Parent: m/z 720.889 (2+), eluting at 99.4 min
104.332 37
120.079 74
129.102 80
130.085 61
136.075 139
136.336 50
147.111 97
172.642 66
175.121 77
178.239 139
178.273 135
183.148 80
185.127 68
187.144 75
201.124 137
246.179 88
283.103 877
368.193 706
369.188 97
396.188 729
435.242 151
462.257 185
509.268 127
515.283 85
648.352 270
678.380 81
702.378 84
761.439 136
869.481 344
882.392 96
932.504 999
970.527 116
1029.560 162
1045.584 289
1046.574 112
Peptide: [-17.0265]-QGNLLGNISVTDVK 0.65; alternatively [-17.0265]-QGNLIGNISVTDVK 0.30
The I/L forms fit the peaks equally well.
Labelled peaks (first sequence): 147.111 (y1+ +K), 246.179 (y2+ +V), 462.257 (y4+ +TD), 648.352 (y6+ +SV), 761.439 (y7+ +I), 932.504 (y9+ +GN), 1045.584 (y10+ +L), 283.103 (b3+ +[-17.0265]-QGN), 396.188 (b4+ +L), 509.268 (b5+ +L), 129.102 (y1-H2O+), 130.085 (y1-NH3+), 368.193 (a4+), 201.124 (int IS)

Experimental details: Sample details: organism: Saccharomyces cerevisiae. Protein digestion was performed with trypsin. The method of fragmentation was HCD.